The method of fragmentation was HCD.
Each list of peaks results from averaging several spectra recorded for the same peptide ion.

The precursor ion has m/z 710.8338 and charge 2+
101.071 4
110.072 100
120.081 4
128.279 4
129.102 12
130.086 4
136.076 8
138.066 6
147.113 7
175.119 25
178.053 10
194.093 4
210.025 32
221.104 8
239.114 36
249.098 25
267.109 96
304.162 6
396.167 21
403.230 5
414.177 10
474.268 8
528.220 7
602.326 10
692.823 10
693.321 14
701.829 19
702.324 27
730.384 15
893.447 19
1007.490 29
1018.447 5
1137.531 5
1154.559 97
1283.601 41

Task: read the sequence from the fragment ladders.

Converting the precursor at m/z 710.8338 (2+) to neutral mass gives 1419.653 Da.

y ladder, read from the C-terminal end, beginning with water plus a proton (19.018):
y1 175.119: +156.101 = R
y2 304.162: +129.043 = E
y3 403.230: +99.068 = V
y4 474.268: +71.038 = A
y5 602.326: +128.058 = Q
y6 730.384: +128.058 = Q
y7 893.447: +163.063 = Y
y8 1007.490: +114.043 = N
y9 1154.559: +147.069 = F
y10 1283.601: +129.042 = E
From the end of the y ladder to the whole peptide (MH+): 137.06 = H

b series read N-terminus first; origin at a proton (1.007):
b2 267.109: +266.102 = maybe E + H; order not shown
b3 414.177: +147.068 = F
b4 528.220: +114.043 = N
b 1018.447: +490.227 = a gap of unknown composition
Interval from the last b ion to the full peptide (MH+ less H2O): 384.20 = a gap of unknown composition

HEFNYQQAVER matches; calculated mass 1419.653 Da.

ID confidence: very strong
Annotated peaks:
imm. H: 110.072
y9+: 1154.559
b2+: 267.109
y10+: 1283.601
a2+: 239.114
y8+: 1007.490
precursor-NH3++: 702.324
y1+: 175.119
b2-H2O+: 249.098
b3-H2O+: 396.167
precursor-H2O++: 701.829
y7+: 893.447
y6+: 730.384
y5+: 602.326
b3+: 414.177
imm. Y: 136.076
y4+: 474.268
b4+: 528.220
y2+: 304.162
y3+: 403.230
y9-NH3+: 1137.531
b8+: 1018.447
imm. F: 120.081
imm. Q: 101.071